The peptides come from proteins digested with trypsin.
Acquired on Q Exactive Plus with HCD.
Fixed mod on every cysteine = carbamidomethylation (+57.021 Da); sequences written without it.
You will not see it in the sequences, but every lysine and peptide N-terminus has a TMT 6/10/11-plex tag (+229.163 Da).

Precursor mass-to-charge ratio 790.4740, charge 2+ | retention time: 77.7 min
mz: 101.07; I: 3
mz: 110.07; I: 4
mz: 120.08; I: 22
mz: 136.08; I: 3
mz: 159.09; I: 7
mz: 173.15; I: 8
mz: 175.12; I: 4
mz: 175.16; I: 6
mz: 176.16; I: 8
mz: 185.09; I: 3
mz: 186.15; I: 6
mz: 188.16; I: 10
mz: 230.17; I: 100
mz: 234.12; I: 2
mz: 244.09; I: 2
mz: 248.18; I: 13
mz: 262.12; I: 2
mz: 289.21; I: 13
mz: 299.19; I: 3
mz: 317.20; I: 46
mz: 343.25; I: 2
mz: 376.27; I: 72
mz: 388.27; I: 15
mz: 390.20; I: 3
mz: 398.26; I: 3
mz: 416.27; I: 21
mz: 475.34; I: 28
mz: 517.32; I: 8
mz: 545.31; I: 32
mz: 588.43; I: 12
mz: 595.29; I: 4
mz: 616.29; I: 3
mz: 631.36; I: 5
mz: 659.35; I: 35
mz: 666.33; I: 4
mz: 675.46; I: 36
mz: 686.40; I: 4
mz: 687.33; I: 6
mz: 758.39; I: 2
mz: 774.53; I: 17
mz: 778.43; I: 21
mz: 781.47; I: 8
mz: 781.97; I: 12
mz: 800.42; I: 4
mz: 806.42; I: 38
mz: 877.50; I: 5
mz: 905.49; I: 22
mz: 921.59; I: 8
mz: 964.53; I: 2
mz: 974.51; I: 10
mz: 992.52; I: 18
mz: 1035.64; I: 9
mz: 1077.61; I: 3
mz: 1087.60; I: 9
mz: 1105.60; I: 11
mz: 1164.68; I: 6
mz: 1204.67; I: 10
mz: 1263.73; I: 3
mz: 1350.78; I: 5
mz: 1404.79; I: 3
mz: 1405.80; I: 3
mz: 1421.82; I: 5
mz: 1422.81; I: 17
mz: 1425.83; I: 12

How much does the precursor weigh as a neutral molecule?
The value is 1578.933 Da, the product of (m/z − 1.00728) and 2.

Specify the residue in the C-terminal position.
The residue is lysine (K).

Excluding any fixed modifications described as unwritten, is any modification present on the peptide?
Modifications to report: none.

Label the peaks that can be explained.
376.27 -> y1 | 475.34 -> y2 | 588.43 -> y3 | 675.46 -> y4 | 774.53 -> y5 | 921.59 -> y6 | 1035.64 -> y7 | 1164.68 -> y8 | 317.20 -> b1 | 416.27 -> b2 | 545.31 -> b3 | 659.35 -> b4 | 806.42 -> b5 | 905.49 -> b6 | 992.52 -> b7 | 1105.60 -> b8 | 1204.67 -> b9 | 398.26 -> b2-H2O | 974.51 -> b7-H2O | 1087.60 -> b8-H2O | 289.21 -> a1 | 388.27 -> a2 | 517.32 -> a3 | 631.36 -> a4 | 778.43 -> a5 | 877.50 -> a6 | 964.53 -> a7 | 1077.61 -> a8 | 781.47 -> parent-H2O²⁺ | 781.97 -> parent-NH3²⁺ | 234.12 -> internal NF-CO | 244.09 -> internal EN | 262.12 -> internal NF | 120.08 -> imm(F) | 230.17 -> intact tag

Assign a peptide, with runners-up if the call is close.
SVENFVSLVK
ID confidence: 99%
Lower-ranked matches: none close

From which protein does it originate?
Dedicator of cytokinesis protein 2 (Dock2, Q8C3J5), residues 1169 to 1178.

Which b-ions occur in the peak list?
b1, b2, b3, b4, b5, b6, b7, b8 and b9.